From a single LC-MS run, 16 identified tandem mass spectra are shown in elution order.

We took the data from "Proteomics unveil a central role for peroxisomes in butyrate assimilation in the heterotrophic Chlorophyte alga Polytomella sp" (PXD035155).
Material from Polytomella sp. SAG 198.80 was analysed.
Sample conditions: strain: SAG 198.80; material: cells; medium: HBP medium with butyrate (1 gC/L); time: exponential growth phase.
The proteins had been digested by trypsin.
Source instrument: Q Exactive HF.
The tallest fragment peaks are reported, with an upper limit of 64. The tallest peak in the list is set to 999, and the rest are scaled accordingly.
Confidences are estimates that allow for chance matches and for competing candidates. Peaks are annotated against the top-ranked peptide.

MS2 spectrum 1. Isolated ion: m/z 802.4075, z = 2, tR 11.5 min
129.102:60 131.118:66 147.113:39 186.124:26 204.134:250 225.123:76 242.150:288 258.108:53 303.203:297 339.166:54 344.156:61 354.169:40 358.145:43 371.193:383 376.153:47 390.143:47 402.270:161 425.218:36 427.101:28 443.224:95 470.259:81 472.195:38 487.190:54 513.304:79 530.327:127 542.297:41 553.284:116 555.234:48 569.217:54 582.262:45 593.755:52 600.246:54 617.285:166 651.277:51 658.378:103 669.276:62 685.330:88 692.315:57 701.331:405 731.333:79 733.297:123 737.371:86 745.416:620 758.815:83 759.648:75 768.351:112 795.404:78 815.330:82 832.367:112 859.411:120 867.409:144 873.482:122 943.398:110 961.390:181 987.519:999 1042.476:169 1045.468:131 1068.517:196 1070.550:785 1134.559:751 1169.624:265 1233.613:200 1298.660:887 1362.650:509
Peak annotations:
147.113,y1+ +K
204.134,y2+ +G
303.203,y3+ +V
402.270,y4+ +V
530.327,y5+ +Q
658.378,y6+ +Q
745.416,y7+ +S
873.482,y8+ +Q
987.519,y9+ +N
1134.559,y10+ +M(+15.99)
1233.613,y11+ +V
1362.650,y12+ +E
242.150,b2+ +LQ
371.193,b3+ +E
470.259,b4+ +V
617.285,b5+ +M(+15.99)
731.333,b6+ +N
859.411,b7+ +Q
129.102,y1-H2O+
186.124,y2-H2O+
513.304,y5-NH3+
1070.550,y10-CH4SO+
1169.624,y11-CH4SO+
1298.660,y12-CH4SO+
225.123,b2-NH3+
354.169,b3-NH3+
258.108,internal QE
344.156,internal QSQ
358.145,internal EVM(+15.99)-H2O
376.153,internal EVM(+15.99)
390.143,internal M(+15.99)NQ
443.224,internal SQQV
Suggested sequence: LQEVM(+15.99)NQSQQVVGK - 99%
Observed mass: 1602.800 Da
Order not fixed by the main ion series: L1-Q2

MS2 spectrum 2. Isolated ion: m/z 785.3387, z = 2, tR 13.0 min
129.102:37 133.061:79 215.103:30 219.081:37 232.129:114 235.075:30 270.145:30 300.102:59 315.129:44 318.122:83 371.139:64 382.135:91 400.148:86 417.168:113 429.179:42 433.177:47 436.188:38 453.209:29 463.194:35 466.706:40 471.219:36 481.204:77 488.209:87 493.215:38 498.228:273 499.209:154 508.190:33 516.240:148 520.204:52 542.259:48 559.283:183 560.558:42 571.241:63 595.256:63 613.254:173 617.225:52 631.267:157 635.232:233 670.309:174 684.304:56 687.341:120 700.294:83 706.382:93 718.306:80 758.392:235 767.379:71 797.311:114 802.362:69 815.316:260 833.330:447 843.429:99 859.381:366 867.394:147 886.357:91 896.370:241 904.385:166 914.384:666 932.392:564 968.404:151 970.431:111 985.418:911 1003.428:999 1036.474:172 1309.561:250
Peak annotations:
133.061,y1+ +N
232.129,y2+ +V
417.168,b5+
516.240,b6+ +V
631.267,b7+ +D
718.306,b8+ +S
833.330,b9+ +D
932.392,b10+ +V
1003.428,b11+ +A
215.103,y2-NH3+
400.148,b5-NH3+
498.228,b6-H2O+
499.209,b6-NH3+
613.254,b7-H2O+
700.294,b8-H2O+
815.316,b9-H2O+
914.384,b10-H2O+
985.418,b11-H2O+
219.081,internal AM(+15.99)
235.075,internal M(+15.99)S
433.177,internal DVAM(+15.99)
Suggested sequence: GTGSNVDSDVAM(+15.99)STVN - 99%
Observed mass: 1568.663 Da
Order not fixed by the main ion series: G1-N5, M12-T14

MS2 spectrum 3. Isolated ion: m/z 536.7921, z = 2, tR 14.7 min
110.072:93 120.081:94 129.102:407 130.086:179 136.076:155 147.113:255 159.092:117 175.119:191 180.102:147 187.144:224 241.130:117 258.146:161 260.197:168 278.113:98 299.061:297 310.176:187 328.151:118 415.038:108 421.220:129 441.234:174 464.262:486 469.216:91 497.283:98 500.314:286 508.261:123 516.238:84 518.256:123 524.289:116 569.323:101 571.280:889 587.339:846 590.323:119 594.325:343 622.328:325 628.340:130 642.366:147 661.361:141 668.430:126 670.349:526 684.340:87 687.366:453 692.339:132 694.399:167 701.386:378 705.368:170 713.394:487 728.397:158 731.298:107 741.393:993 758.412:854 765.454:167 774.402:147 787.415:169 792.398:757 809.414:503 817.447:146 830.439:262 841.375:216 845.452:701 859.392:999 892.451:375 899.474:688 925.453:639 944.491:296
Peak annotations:
147.113,y1+ +K
260.197,y2+ +L
587.339,y5+ +PTE
830.439,y7+ +GW
944.491,y8+ +N
684.340,b6+
129.102,y1-H2O+
130.086,y1-NH3+
569.323,y5-H2O+
469.216,b4-NH3+
159.092,W immonium
Suggested sequence: KNGWPTELK - 90%
Observed mass: 1071.570 Da
Order not fixed by the main ion series: G3-W4, P5-T6

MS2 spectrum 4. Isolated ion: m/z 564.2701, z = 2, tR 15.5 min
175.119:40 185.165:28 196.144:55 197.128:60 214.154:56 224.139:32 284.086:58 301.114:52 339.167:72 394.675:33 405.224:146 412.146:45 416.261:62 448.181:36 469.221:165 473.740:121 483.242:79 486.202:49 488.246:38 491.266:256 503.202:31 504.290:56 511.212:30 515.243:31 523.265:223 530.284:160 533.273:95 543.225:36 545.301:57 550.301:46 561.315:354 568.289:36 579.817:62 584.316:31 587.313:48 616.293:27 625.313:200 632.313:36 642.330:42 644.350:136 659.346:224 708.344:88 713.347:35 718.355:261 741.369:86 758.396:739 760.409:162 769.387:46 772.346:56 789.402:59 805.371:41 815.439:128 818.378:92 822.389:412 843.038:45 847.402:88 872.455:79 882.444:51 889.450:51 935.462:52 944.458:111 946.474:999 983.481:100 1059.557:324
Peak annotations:
175.119,y1+ +R
469.221,y3+ +FM(+15.99)
568.289,y4+ +V
625.313,y5+ +G
772.346,y6+ +M(+15.99)
405.224,y3-CH4SO+
504.290,y4-CH4SO+
561.315,y5-CH4SO+
708.344,y6-CH4SO+
822.389,y7-CH4SO+
224.139,b2-H2O+
339.167,b3-NH3+
486.202,b4-NH3+
543.225,b5-NH3+
214.154,a2+
Suggested sequence: QLNM(+15.99)GVFM(+15.99)R - 90%
Observed mass: 1126.526 Da
Order not fixed by the main ion series: Q1-N3, F7-M8
Looks chimeric with: EGDQVVIGEC(+57.02)RPLSK, charge 3, m/z 562.95; its peaks: y6+ 760.409, y7+ 889.450, y8+ 946.474, y9+ 1059.557

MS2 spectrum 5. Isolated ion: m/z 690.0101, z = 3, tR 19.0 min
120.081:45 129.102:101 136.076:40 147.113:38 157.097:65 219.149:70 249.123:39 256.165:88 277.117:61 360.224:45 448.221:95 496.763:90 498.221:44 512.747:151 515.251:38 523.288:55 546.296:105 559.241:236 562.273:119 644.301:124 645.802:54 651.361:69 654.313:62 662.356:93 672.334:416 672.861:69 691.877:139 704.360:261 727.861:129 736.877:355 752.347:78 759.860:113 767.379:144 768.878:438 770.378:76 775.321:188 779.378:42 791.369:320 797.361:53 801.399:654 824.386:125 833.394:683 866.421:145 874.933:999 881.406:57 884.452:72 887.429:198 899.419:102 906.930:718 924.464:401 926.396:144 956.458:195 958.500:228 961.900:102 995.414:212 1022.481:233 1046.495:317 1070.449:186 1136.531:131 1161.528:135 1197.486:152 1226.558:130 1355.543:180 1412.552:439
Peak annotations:
147.113,y1+ +K
360.224,y3+ +NV
523.288,y4+ +Y
767.379,y6+ +PM(+15.99)
704.360,y12++
768.878,y13++ +E
833.394,y14++ +E
906.930,y15++ +F
956.458,y16++ +V
157.097,b2+ +GV
256.165,b3+ +V
958.500,y9-CH4SO+
736.877,y13-CH4SO++
801.399,y14-CH4SO++
824.386,y14-H2O++
874.933,y15-CH4SO++
924.464,y16-CH4SO++
515.251,b9-NH3++
129.102,a2+
120.081,F immonium
136.076,Y immonium
Suggested sequence: GVVFEETQRPGTPM(+15.99)YNVK - 99%
Observed mass: 2067.008 Da
Order not fixed by the main ion series: G1-V2, T7-T12, P13-M14, N16-V17

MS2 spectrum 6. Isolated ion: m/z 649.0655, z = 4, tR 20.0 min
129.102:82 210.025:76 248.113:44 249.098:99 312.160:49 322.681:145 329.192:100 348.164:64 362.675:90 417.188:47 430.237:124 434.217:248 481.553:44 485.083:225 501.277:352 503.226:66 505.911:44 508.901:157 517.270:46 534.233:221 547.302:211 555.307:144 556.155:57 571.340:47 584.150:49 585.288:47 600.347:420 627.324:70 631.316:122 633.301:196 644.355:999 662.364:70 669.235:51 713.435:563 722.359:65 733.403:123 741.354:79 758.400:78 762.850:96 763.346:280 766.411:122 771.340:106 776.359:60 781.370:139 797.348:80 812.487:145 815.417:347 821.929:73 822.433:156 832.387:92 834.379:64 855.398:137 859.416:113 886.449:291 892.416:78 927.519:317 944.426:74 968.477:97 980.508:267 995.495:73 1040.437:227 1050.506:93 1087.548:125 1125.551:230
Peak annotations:
434.217,y3+ +VC(+57.02)R
547.302,y4+ +L
644.355,y5+ +P
322.681,y5++
758.400,y6+ +N
815.417,y7+ +G
886.449,y8+ +A
517.270,y9++ +F
781.370,b7+
417.188,y3-NH3+
627.324,y5-NH3+
834.379,y16-NH3++
248.113,b2-H2O+
249.098,b2-NH3+
348.164,b3-NH3+
534.233,b5-NH3+
633.301,b6-NH3+
763.346,b7-H2O+
Suggested sequence: QHVADVMKPGDHGSTFAGNPLVC(+57.02)R - 90%
Observed mass: 2592.233 Da
Order not fixed by the main ion series: Q1-M7, K8-T15, V22-R24

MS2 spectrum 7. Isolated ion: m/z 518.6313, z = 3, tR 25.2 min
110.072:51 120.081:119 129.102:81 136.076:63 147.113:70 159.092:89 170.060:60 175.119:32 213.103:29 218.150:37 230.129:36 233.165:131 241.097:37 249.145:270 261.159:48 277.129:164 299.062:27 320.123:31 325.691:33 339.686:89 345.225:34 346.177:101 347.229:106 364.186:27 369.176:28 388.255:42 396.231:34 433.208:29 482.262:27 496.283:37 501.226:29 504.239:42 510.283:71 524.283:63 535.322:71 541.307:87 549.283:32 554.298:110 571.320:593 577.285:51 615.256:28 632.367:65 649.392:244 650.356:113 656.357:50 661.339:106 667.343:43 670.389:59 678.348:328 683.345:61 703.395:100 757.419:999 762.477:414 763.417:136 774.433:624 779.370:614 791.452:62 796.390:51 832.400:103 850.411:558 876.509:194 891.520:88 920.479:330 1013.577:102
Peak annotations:
147.113,y1+ +K
218.150,y2+ +A
388.255,y4+ +GL
535.322,y5+ +F
650.356,y6+ +D
876.509,y8+ +II
1013.577,y9+ +H
541.307,b5+
339.686,b6++ +H
791.452,b7+ +I
396.231,b7++
510.283,b9++ +ID
129.102,y1-H2O+
524.283,b5-NH3+
661.339,b6-NH3+
774.433,b7-NH3+
320.123,internal DFG
433.208,internal IDFG
110.072,H immonium
120.081,F immonium
Suggested sequence: KANQVHIIDFGLAK - 99%
Observed mass: 1552.872 Da
Order not fixed by the main ion series: K1-V5, G11-L12

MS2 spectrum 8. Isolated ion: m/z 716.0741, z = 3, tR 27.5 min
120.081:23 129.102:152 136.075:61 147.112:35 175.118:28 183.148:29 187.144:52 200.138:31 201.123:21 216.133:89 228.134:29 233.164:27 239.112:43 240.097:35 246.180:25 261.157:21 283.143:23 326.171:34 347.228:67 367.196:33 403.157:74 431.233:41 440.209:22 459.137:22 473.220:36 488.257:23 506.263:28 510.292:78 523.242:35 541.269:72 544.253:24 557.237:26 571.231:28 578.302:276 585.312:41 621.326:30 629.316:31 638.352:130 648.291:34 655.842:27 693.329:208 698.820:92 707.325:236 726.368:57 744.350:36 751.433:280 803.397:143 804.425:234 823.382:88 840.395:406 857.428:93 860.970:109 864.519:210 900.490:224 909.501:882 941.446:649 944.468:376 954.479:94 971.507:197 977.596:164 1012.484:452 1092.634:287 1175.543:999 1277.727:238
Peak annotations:
147.112,y1+ +K
246.180,y2+ +V
347.228,y3+ +T
510.292,y4+ +Y
638.352,y5+ +Q
751.433,y6+ +I
864.519,y7+ +I
977.596,y8+ +L
1092.634,y9+ +D
1277.727,y11+ +GK
804.425,y14++ +DNT
860.970,y15++ +I
909.501,y16++ +P
201.123,b2+ +LS
585.312,b11++
900.490,b16++
129.102,y1-H2O+
621.326,y5-NH3+
326.171,internal PID
136.075,Y immonium
Suggested sequence: LSKPIDNTGKDLIIQYTVK - 99%
Observed mass: 2145.200 Da
Order not fixed by the main ion series: L1-S2, D6-T8, G9-K10

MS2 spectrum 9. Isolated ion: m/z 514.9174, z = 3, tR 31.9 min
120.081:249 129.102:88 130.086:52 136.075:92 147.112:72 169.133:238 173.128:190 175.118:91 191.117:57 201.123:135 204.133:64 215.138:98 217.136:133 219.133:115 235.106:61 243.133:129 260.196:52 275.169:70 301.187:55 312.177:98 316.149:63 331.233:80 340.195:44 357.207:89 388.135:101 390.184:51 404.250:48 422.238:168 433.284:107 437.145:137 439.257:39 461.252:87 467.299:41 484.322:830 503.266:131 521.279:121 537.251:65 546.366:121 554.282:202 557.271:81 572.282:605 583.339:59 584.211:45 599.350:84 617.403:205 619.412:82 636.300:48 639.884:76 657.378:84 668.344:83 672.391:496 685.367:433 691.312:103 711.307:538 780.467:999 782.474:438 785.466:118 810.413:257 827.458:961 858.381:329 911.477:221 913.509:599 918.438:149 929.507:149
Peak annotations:
147.112,y1+ +K
204.133,y2+ +G
275.169,y3+ +A
422.238,y4+ +F
711.307,y6+ +C(+57.02)E
858.381,y7+ +F
572.282,b5+
685.367,b6+ +I
129.102,y1-H2O+
130.086,y1-NH3+
668.344,b6-NH3+
437.145,internal FC(+57.02)E
557.271,internal PMSQI
584.211,internal FC(+57.02)EF
120.081,F immonium
Suggested sequence: KPMSQIFC(+57.02)EFAGK - 99%
Observed mass: 1541.730 Da
Order not fixed by the main ion series: K1-Q5, C8-E9

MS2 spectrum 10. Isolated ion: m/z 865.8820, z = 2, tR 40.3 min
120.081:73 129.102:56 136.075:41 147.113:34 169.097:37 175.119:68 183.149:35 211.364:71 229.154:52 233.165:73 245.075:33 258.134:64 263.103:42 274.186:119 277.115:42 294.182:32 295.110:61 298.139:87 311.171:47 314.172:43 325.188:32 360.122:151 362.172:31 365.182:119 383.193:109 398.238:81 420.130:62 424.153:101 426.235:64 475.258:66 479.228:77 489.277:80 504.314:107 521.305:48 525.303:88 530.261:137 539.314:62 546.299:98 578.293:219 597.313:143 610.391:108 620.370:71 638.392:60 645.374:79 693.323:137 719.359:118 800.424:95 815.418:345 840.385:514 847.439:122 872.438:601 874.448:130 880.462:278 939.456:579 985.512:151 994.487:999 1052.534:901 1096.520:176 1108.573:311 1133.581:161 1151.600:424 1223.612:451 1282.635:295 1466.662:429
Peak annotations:
147.113,y1+ +K
365.182,y3+ +SM
479.228,y4+ +N
578.293,y5+ +V
693.323,y6+ +D
840.385,y7+ +F
939.456,y8+ +V
1052.534,y9+ +L
1151.600,y10+ +V
129.102,y1-H2O+
1133.581,y10-H2O+
362.172,internal VFD
120.081,F immonium
Suggested sequence: GSDC(+57.02)C(+57.02)VLVFDVNSMK - 99%
Observed mass: 1729.749 Da
Order not fixed by the main ion series: G1-C5, S13-M14

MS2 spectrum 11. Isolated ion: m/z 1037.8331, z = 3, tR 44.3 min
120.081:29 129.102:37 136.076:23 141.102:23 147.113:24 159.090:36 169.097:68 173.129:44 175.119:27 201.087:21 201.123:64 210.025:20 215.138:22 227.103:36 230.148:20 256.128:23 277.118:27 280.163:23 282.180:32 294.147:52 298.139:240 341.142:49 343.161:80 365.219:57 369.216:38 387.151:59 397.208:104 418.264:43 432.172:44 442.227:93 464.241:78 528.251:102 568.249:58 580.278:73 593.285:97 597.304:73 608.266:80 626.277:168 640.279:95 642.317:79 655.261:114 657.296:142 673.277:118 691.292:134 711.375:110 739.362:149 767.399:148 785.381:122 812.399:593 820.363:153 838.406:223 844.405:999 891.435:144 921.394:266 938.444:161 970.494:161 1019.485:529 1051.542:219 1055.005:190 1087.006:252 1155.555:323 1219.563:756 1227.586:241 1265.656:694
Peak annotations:
147.113,y1+ +K
294.147,y2+ +M(+15.99)
528.251,y4+ +SF
657.296,y5+ +E
820.363,y6+ +Y
921.394,y7+ +T
1219.563,y10+ +GQI
844.405,y14++
1087.006,y19++
201.123,b2+ +LS
369.216,b4+ +PA
711.375,b7+ +EVN
129.102,y1-H2O+
230.148,y2-CH4SO+
277.118,y2-NH3+
970.494,y8-CH4SO+
1055.005,y19-CH4SO++
280.163,b3-H2O+
938.444,b18-NH3++
173.129,a2+
256.128,internal SPA
298.139,internal PAE
343.161,internal EVN
387.151,internal AEAD
397.208,internal PAEV
442.227,internal VNDL
626.277,internal PAEVND
120.081,F immonium
136.076,Y immonium
Suggested sequence: LSPAEVNDLVAEADPENKGQITYESFM(+15.99)K - 90%
Observed mass: 3110.477 Da
Order not fixed by the main ion series: L1-S2, P3-A4, E5-N7, D8-L9, V10-D14, P15-K18, G19-I21, S25-F26

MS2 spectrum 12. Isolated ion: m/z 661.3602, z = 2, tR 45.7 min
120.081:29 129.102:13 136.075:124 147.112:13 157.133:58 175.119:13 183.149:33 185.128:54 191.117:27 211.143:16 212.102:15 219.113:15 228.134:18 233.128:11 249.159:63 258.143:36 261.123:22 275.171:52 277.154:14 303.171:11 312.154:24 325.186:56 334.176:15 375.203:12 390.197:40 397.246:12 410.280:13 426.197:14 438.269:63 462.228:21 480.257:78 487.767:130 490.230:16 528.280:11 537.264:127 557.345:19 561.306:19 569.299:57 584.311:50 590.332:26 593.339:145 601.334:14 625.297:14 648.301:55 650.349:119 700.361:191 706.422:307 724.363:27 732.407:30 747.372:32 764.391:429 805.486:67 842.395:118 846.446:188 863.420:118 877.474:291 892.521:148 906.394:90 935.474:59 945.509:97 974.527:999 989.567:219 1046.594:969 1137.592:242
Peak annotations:
147.112,y1+ +K
275.171,y2+ +Q
390.197,y3+ +D
537.264,y4+ +F
650.349,y5+ +L
764.391,y6+ +N
877.474,y7+ +I
974.527,y8+ +P
487.767,y8++
1137.592,y9+ +Y
569.299,y9++
185.128,b2+ +AI
129.102,y1-H2O+
258.143,y2-NH3+
747.372,y6-NH3+
157.133,a2+
183.149,internal PI-CO
211.143,internal PI
228.134,internal IN
233.128,internal YP-CO
249.159,internal IY-CO
261.123,internal YP
277.154,internal IY
325.186,internal PIN
375.203,internal NLF
438.269,internal PINL
490.230,internal NLFD
700.361,internal PINLFD
120.081,F immonium
136.075,Y immonium
Suggested sequence: AIYPINLFDQK - 99%
Observed mass: 1320.706 Da
Order not fixed by the main ion series: A1-I2

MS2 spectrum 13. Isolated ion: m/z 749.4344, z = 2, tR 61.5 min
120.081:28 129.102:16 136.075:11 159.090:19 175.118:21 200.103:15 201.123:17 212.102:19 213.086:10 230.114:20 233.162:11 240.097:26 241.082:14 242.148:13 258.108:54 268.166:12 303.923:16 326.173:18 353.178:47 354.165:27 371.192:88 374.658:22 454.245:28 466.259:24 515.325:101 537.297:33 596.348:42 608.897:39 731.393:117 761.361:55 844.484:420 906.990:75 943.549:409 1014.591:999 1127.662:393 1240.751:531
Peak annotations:
175.118,y1+ +R
515.325,y4+ +LVQ
731.393,y6+ +TD
844.484,y7+ +L
943.549,y8+ +V
1014.591,y9+ +A
1127.662,y10+ +I
1240.751,y11+ +L
258.108,b2+ +QE
371.192,b3+ +L
240.097,b2-H2O+
241.082,b2-NH3+
353.178,b3-H2O+
354.165,b3-NH3+
466.259,b4-H2O+
537.297,b5-H2O+
230.114,a2+
Suggested sequence: QELIAVLTDLVQR - 99%
Observed mass: 1496.854 Da
Order not fixed by the main ion series: Q1-E2, T8-D9, L10-Q12

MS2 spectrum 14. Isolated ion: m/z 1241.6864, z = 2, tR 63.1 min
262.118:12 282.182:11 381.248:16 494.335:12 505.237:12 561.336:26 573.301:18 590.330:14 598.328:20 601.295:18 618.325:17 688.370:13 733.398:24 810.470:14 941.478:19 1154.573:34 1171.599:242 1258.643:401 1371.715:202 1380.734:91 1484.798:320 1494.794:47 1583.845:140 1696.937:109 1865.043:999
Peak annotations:
688.370,y6+
1171.599,y11+
1258.643,y12+ +S
1371.715,y13+ +L
1484.798,y14+ +L
1696.937,y16+ +LV
1865.043,y18+ +PA
262.118,b2+ +FN
505.237,b5+ +VSG
618.325,b6+ +I
1154.573,y11-NH3+
601.295,b6-NH3+
590.330,a6+
282.182,internal IPA
381.248,internal PALV
494.335,internal PALVL
Suggested sequence: FNVSGIPALVLLSPTGEVLNTNAR - 90%
Observed mass: 2481.358 Da
Order not fixed by the main ion series: F1-N2, V3-G5, P7-A8, L9-V10, P14-V18, L19-R24

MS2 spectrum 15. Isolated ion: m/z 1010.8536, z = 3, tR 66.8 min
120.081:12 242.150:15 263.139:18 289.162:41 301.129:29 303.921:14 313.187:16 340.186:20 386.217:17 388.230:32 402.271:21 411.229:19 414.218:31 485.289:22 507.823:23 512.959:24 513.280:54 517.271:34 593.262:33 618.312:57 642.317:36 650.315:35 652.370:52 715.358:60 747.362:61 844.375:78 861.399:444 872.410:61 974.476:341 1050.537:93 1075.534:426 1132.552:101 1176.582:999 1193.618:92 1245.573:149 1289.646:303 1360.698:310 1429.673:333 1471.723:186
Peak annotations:
289.162,y3+ +GGR
388.230,y4+ +V
517.271,y5+ +E
618.312,y6+ +T
747.362,y7+ +E
861.399,y8+ +N
974.476,y9+ +L
1075.534,y10+ +T
1176.582,y11+ +T
1289.646,y12+ +I
1360.698,y13+ +A
301.129,b3+ +GWG
414.218,b4+ +L
513.280,b5+ +V
642.317,b6+ +E
1245.573,b11+
1429.673,b13+ +LA
844.375,y8-NH3+
1471.723,y14-NH3+
386.217,a4+
485.289,a5+
242.150,internal IQ
313.187,internal AIQ
340.186,internal PEL
120.081,F immonium
Suggested sequence: GWGLVEFETPELAIQAITTLNETEVGGR - 99%
Observed mass: 3029.539 Da
Order not fixed by the main ion series: G1-G3, F7-E11, L12-A13, I14-Q15, G26-R28

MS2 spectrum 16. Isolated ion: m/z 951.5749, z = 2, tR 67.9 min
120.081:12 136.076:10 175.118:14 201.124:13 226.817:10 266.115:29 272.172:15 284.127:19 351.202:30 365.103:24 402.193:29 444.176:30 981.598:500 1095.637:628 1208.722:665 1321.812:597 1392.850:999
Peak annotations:
175.118,y1+ +R
272.172,y2+ +P
981.598,y9+
1095.637,y10+ +N
1208.722,y11+ +L
1321.812,y12+ +L
1392.850,y13+ +A
284.127,b3+ +EGP
266.115,b3-H2O+
Suggested sequence: EGPLLALLNPLTLITAPR - 90%
Observed mass: 1901.135 Da
Order not fixed by the main ion series: E1-P3, P10-A16